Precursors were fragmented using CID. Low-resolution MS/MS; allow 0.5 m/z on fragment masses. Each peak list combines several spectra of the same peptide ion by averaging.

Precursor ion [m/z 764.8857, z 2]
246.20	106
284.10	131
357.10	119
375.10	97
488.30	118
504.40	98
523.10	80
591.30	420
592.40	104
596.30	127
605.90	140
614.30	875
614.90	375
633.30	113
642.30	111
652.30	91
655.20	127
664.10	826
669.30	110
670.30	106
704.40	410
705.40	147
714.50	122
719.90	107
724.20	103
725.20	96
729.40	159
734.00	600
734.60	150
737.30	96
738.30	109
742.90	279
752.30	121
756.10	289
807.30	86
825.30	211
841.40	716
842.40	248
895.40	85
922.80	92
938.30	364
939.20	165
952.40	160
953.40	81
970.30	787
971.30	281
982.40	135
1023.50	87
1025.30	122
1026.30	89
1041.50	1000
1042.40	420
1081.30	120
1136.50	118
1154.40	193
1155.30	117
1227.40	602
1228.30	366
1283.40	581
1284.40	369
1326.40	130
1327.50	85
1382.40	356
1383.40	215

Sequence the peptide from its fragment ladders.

Precursor m/z = 764.8857, charge = 2+, neutral mass = 1527.757 Da.

y ladder (C-terminus first), start = water + proton (19.018):
y2 246.20: +227.18 = possibly A + R, or K/Q + V, or L/I + N
y3 375.10: +128.90 = E
y5 591.30: +216.20 = possibly C + L/I, or D + T, or E + S
y6 704.40: +113.10 = L/I
y7 841.40: +137.00 = H
y8 970.30: +128.90 = E
y9 1041.50: +71.20 = A
y10 1227.40: +185.90 = W
y11 1326.40: +99.00 = V
Intact peptide (MH+) less the final y ion: 202.36 = possibly A + M, or C + V, or D + S, or T + T

Take a proton (1.007) as the start and read the b series from the N-terminus:
b(n) 488.30: +487.29 = residues not identified by this step
b(n) 825.30: +337.00 = residues not identified by this step
b(n) 938.30: +113.00 = L/I
b(n) 1025.30: +87.00 = S
b(n) 1154.40: +129.10 = E
b(n) 1283.40: +129.00 = E
b(n) 1382.40: +99.00 = V
(MH+ - H2O) less the final b ion: 128.35 = K/Q

That gives [202.36 Da]VWAEHLSEEV(K/Q); these steps do not settle the rest. L is written for L/I.

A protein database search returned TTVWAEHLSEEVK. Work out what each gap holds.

- TT: calculated 202.095, observed 202.36
The whole peptide comes to 1527.757 Da, against 1527.757 measured.

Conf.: firm, 99%
Assigned peaks: 246.20 y2; 284.10 b3-H2O; 357.10 y3-H2O; 375.10 y3; 488.30 b4; 591.30 y5; 592.40 y5 iso1; 614.30 y10²⁺; 642.30 b11²⁺; 664.10 y11²⁺; 704.40 y6; 705.40 y6 iso1; 714.50 y12²⁺; 807.30 b7-H2O; 825.30 b7; 841.40 y7; 842.40 y7 iso1; 938.30 b8; 939.20 b8 iso1; 952.40 y8-H2O; 953.40 y8-H2O iso1; 970.30 y8; 971.30 y8 iso1; 1025.30 b9; 1026.30 b9 iso1; 1041.50 y9; 1042.40 y9 iso1; 1136.50 b10-H2O; 1154.40 b10; 1155.30 b10 iso1; 1227.40 y10; 1228.30 y10 iso1; 1283.40 b11; 1284.40 b11 iso1; 1326.40 y11; 1327.50 y11 iso1; 1382.40 b12; 1383.40 b12 iso1